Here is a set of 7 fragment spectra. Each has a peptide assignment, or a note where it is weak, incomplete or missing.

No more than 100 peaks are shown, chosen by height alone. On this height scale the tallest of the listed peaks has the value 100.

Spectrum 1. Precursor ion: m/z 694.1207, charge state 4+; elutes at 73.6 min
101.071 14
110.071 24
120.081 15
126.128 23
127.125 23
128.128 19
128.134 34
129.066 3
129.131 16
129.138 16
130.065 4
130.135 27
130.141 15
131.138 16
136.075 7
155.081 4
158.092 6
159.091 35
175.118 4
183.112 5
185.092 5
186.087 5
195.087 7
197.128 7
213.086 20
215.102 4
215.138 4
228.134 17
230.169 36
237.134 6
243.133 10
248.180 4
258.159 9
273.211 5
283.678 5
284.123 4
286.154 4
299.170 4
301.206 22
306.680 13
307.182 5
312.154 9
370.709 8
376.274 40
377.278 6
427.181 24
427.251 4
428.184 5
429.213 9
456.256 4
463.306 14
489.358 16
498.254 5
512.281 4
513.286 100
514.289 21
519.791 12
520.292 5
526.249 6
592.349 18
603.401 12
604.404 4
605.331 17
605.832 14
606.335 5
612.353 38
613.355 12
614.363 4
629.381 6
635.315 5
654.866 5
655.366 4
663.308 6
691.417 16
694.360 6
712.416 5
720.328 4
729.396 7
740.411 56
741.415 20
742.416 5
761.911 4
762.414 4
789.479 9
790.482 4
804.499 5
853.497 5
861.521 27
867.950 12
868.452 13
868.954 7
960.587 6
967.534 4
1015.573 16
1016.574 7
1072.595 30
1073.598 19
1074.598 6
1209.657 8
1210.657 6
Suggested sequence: none found

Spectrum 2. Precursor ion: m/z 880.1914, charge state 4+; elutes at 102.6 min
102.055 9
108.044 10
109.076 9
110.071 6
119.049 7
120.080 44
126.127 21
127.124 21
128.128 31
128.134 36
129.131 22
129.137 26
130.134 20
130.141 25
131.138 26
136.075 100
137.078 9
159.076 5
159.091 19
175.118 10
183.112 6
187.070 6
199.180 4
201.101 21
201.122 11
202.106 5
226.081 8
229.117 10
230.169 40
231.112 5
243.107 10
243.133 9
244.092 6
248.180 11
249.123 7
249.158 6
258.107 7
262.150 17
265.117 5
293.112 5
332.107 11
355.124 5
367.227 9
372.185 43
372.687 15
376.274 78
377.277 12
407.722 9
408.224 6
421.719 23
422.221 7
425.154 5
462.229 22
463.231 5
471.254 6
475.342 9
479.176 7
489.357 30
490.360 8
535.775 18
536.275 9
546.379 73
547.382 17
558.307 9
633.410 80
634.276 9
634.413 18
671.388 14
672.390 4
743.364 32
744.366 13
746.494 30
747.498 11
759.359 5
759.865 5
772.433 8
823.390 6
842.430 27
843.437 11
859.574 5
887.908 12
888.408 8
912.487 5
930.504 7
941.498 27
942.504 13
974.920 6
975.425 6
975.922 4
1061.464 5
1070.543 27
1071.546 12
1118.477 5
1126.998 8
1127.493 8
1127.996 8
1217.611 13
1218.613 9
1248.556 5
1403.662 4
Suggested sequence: no reliable match

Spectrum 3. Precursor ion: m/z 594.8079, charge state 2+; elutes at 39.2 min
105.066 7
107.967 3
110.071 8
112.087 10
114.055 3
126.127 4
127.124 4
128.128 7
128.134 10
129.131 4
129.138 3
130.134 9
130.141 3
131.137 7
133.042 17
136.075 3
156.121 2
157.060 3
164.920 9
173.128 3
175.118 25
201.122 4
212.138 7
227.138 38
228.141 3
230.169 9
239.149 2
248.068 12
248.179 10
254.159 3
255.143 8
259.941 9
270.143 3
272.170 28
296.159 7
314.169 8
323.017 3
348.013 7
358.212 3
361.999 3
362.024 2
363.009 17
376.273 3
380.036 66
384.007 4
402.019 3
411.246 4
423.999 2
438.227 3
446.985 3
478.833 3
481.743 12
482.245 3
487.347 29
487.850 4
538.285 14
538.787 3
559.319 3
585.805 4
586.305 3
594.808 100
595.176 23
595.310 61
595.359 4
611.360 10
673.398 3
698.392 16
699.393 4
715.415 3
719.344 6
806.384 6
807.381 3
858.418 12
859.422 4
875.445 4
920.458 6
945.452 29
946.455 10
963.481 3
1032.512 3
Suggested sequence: (+42.01)-ALSC(+57.02)STVRPR
Chance of being right: 0.85
Also possible: anything else (confidence 0.15)
Matched peaks: 112.087 -> imm(R-NH3); 114.055 -> b1; 126.127 -> reporter ion; 127.124 -> reporter ion; 128.128 -> reporter ion; 128.134 -> reporter ion; 129.131 -> reporter ion; 129.138 -> reporter ion; 130.134 -> reporter ion; 130.141 -> reporter ion; 131.137 -> reporter ion; 133.042 -> imm(C(cam)); 173.128 -> internal LS-CO; 175.118 -> y1; 201.122 -> internal LS; 227.138 -> b2; 228.141 -> b2 isotope; 248.068 -> internal SC(+57.02); 254.159 -> y2-H2O; 255.143 -> y2-NH3; 272.170 -> y2; 296.159 -> b3-H2O; 314.169 -> b3; 358.212 -> y6++; 411.246 -> y3-NH3; 438.227 -> y7++; 481.743 -> y8++; 482.245 -> y8++ isotope; 538.285 -> y9++; 538.787 -> y9++ isotope; 585.805 -> prec-H2O++; 586.305 -> prec-H2O++ isotope; 594.808 -> prec++; 595.310 -> prec++ isotope; 611.360 -> y5-NH3; 698.392 -> y6-NH3; 699.393 -> y6-NH3 isotope; 715.415 -> y6; 858.418 -> y7-NH3; 859.422 -> y7-NH3 isotope; 875.445 -> y7; 945.452 -> y8-NH3; 946.455 -> y8-NH3 isotope

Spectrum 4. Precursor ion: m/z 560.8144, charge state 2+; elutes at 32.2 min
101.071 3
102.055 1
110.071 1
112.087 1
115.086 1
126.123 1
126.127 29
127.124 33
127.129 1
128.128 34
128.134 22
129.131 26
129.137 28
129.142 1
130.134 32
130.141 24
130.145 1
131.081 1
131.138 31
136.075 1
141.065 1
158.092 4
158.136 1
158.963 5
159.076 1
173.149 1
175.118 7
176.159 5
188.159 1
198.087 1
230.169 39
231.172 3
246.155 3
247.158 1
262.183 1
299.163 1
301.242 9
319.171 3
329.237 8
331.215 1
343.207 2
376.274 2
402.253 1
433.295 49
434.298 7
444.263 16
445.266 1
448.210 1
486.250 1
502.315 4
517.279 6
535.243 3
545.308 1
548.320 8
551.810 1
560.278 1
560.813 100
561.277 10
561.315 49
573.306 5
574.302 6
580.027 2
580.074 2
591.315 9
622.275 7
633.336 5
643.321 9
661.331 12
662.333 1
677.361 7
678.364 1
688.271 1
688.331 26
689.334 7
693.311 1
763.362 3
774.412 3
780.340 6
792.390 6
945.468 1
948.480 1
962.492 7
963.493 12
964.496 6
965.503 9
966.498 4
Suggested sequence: unknown

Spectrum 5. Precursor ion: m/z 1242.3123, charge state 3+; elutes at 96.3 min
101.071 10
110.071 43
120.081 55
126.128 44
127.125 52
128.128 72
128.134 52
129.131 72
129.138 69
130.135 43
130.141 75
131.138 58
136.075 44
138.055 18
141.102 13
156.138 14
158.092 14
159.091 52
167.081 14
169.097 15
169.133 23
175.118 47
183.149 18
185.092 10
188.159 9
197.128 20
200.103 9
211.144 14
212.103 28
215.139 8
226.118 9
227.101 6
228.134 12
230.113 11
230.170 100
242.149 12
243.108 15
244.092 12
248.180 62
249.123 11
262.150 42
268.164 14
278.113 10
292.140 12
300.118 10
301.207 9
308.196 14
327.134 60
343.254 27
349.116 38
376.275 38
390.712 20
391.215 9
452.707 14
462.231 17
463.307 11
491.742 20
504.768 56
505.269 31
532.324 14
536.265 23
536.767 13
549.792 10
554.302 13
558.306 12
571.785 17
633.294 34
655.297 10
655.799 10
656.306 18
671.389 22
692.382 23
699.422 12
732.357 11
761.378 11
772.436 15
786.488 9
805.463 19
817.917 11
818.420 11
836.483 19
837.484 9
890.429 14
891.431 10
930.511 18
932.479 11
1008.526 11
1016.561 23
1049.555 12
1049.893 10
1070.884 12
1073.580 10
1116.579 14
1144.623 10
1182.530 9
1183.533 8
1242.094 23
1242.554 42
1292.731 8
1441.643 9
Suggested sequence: not identified

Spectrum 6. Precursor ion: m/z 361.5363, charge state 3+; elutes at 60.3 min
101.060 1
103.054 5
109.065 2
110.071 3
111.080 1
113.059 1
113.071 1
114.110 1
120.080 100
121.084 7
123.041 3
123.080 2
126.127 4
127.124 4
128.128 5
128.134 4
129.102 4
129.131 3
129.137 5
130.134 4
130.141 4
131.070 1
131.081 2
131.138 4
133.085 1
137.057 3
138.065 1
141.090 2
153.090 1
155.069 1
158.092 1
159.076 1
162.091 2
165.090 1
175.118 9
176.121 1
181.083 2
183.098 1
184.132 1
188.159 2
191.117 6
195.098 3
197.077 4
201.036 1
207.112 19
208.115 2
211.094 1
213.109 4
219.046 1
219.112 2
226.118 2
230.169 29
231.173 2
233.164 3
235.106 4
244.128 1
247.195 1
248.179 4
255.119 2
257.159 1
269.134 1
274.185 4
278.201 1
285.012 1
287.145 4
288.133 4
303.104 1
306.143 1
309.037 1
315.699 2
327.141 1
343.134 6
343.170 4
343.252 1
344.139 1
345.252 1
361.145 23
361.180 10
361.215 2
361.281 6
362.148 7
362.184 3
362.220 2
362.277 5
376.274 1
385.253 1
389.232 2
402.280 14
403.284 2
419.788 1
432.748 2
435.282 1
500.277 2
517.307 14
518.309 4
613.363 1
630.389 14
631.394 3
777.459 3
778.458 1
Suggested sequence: no confident match

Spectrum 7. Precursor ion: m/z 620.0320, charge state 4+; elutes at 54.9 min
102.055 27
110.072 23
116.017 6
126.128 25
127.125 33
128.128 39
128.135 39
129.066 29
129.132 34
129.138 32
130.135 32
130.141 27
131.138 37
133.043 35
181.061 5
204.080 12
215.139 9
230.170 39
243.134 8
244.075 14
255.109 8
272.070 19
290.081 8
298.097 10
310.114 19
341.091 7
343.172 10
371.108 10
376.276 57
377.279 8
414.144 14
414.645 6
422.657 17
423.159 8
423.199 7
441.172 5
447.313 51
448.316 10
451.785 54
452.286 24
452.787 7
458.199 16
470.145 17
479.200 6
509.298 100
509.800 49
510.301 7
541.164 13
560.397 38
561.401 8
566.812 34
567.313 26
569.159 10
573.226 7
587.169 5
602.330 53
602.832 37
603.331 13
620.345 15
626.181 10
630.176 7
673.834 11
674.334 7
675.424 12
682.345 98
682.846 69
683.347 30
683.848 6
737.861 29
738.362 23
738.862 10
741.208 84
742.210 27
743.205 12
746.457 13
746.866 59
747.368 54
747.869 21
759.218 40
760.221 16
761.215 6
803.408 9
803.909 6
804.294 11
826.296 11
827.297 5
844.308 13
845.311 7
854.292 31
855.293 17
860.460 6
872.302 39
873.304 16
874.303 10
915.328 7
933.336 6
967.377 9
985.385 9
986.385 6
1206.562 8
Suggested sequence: no reliable match

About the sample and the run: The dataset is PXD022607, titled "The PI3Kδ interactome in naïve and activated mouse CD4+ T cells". Origin (species): Mus musculus. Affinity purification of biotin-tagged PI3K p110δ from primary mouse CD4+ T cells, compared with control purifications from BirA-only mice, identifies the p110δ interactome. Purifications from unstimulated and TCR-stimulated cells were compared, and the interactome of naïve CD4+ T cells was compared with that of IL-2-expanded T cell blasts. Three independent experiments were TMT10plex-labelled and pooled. Sample details: material: CD4+ T cell blasts; extract: streptavidin affinity purification; mixed: p110δ-AviTag vs control pull-down, unstimulated vs TCR-stimulated. Digestion of the proteins employed trypsin. MS/MS on Q Exactive Plus, fragmentation by HCD.